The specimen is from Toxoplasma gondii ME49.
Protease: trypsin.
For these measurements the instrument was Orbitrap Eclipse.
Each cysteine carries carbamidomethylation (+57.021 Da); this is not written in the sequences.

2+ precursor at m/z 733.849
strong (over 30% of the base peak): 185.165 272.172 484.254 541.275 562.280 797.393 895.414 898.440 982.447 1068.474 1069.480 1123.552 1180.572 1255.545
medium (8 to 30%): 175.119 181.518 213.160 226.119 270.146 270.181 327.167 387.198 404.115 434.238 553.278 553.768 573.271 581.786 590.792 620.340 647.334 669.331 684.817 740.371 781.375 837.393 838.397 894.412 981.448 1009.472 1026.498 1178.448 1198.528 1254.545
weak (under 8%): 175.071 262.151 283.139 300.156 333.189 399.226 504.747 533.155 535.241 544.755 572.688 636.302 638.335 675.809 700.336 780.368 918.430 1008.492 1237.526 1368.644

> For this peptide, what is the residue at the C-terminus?
Residue: arginine (R).

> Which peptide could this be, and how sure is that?
VLGESSGGCSVTASR - 0.99

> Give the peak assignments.
- y1, 175.119
- a2, 185.165
- b2, 213.160
- y2, 262.151
- b3, 270.181
- internal LGE, 300.156
- y3, 333.189
- b4, 399.226
- y4, 434.238
- y6, 620.340
- b8-H2O, 669.331
- y14-NH3++, 675.809
- y7, 780.368
- y8, 837.393
- y9, 894.412
- y10, 981.448
- y11, 1068.474
- y13-NH3, 1237.526
- y13, 1254.545

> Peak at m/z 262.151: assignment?
It is y2 at m/z 262.151: the last 2 residues (SR), charge 1+.

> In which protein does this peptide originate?
Uncharacterized protein (TGME49_289000, S8GHG2), residues 674 to 688.